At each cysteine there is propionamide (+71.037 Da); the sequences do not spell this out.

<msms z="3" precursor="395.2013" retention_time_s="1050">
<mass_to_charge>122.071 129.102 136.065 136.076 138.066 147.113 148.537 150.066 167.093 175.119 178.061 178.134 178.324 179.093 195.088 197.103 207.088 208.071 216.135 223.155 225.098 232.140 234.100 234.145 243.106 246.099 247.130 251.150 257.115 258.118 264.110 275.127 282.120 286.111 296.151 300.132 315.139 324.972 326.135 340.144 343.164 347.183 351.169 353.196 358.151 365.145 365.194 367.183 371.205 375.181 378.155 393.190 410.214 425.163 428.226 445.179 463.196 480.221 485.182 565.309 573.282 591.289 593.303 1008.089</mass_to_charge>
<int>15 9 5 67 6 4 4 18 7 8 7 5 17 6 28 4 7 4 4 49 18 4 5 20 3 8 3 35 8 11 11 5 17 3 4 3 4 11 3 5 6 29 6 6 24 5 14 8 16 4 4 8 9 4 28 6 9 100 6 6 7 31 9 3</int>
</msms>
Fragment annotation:
480.221: b4
136.076: imm(Y)
223.155: a2
251.150: b2
591.289: y5
347.183: b3-H2O
428.226: y4
195.088: internal-GH
358.151: internal-YGH
234.145: y2
225.098: internal-HS
282.120: internal-GHS
371.205: y3
365.194: b3
264.110: internal-GHS-H2O
593.303: b5
410.214: y4-H2O
463.196: b4-NH3
129.102: y1-H2O
207.088: internal-HS-H2O
573.282: y5-H2O
167.093: internal-GH-CO
353.196: y3-H2O
343.164: internal-IND
565.309: a5
147.113: y1
197.103: internal-HS-CO
216.135: y2-H2O
296.151: y5^2+
Ranked matches: {"HINDLYGHSK": "99%"}
Mods: none; Elemental formula: C52H78N16O16; Monoisotopic mass: 1182.5782 Da; Precursor error: +3.3 ppm; Matched intensity: 72%; Precursor neutral mass: 1182.582 Da

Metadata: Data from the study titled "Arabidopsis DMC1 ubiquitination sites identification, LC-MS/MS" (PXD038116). The sample: organism: Arabidopsis thaliana; material: recombinant DMC1 protein purified from Escherichia coli; treatment: in vitro ubiquitination assay. The protein sample was treated with trypsin for digestion. Run on Orbitrap Fusion Lumos.